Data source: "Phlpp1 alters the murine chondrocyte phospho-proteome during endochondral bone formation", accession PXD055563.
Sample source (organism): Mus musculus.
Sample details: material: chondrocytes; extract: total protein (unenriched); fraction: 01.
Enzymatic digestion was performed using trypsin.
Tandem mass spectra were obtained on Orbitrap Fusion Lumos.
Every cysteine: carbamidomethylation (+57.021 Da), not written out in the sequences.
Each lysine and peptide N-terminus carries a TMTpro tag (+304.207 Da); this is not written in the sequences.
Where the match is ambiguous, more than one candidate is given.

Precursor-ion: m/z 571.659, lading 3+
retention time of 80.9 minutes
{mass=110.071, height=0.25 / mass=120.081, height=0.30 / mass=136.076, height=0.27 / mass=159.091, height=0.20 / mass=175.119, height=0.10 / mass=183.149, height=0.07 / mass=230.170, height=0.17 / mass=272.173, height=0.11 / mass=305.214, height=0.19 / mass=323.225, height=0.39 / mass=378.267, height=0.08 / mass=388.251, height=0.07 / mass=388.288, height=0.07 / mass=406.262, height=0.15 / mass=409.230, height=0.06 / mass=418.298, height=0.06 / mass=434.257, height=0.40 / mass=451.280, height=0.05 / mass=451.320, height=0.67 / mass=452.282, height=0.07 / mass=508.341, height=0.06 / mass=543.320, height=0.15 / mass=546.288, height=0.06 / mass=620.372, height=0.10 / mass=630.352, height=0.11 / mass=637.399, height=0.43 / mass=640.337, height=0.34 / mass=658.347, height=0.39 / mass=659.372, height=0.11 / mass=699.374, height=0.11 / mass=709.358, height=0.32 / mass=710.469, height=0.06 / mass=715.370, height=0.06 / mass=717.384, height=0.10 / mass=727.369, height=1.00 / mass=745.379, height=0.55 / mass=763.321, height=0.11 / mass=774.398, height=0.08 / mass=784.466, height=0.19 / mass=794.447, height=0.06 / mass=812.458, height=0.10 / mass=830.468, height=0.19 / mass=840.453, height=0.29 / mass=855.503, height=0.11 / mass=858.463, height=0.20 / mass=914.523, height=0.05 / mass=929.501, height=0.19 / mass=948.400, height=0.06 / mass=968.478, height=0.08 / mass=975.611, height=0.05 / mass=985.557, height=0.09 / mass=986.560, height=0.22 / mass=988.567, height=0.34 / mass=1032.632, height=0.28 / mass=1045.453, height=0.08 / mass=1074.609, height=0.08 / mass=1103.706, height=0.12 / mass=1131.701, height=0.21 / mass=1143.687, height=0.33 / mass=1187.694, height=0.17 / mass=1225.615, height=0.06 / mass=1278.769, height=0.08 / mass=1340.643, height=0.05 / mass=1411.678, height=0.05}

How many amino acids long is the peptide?
Residue count: 9.

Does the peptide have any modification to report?
No, none to report.

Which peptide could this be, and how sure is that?
EHSSLAFWK (confidence 0.99)

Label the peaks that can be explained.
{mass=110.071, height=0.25 [imm. H] / mass=120.081, height=0.30 [imm. F] / mass=136.076, height=0.27 [?] / mass=159.091, height=0.20 [imm. W] / mass=175.119, height=0.10 [?] / mass=183.149, height=0.07 [?] / mass=230.170, height=0.17 [?] / mass=272.173, height=0.11 [?] / mass=305.214, height=0.19 [whole tag] / mass=323.225, height=0.39 [?] / mass=378.267, height=0.08 [?] / mass=388.251, height=0.07 [?] / mass=388.288, height=0.07 [?] / mass=406.262, height=0.15 [a1] / mass=409.230, height=0.06 [?] / mass=418.298, height=0.06 [?] / mass=434.257, height=0.40 [b1] / mass=451.280, height=0.05 [?] / mass=451.320, height=0.67 [y1] / mass=452.282, height=0.07 [?] / mass=508.341, height=0.06 [?] / mass=543.320, height=0.15 [a2] / mass=546.288, height=0.06 [?] / mass=620.372, height=0.10 [y2-NH3] / mass=630.352, height=0.11 [a3] / mass=637.399, height=0.43 [y2] / mass=640.337, height=0.34 [b3-H2O] / mass=658.347, height=0.39 [b3] / mass=659.372, height=0.11 [?] / mass=699.374, height=0.11 [?] / mass=709.358, height=0.32 [?] / mass=710.469, height=0.06 [?] / mass=715.370, height=0.06 [?] / mass=717.384, height=0.10 [a4] / mass=727.369, height=1.00 [b4-H2O] / mass=745.379, height=0.55 [b4] / mass=763.321, height=0.11 [?] / mass=774.398, height=0.08 [?] / mass=784.466, height=0.19 [y3] / mass=794.447, height=0.06 [?] / mass=812.458, height=0.10 [?] / mass=830.468, height=0.19 [a5] / mass=840.453, height=0.29 [b5-H2O] / mass=855.503, height=0.11 [y4] / mass=858.463, height=0.20 [b5] / mass=914.523, height=0.05 [?] / mass=929.501, height=0.19 [b6] / mass=948.400, height=0.06 [?] / mass=968.478, height=0.08 [?] / mass=975.611, height=0.05 [?] / mass=985.557, height=0.09 [?] / mass=986.560, height=0.22 [?] / mass=988.567, height=0.34 [?] / mass=1032.632, height=0.28 [?] / mass=1045.453, height=0.08 [?] / mass=1074.609, height=0.08 [?] / mass=1103.706, height=0.12 [?] / mass=1131.701, height=0.21 [?] / mass=1143.687, height=0.33 [?] / mass=1187.694, height=0.17 [?] / mass=1225.615, height=0.06 [?] / mass=1278.769, height=0.08 [?] / mass=1340.643, height=0.05 [?] / mass=1411.678, height=0.05 [?]}

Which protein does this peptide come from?
Beta-2-glycoprotein 1 (Apoh, Q01339), residues 328 to 336; it is shared, with other genes numbering 1.

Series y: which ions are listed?
y1, y2, y3 and y4.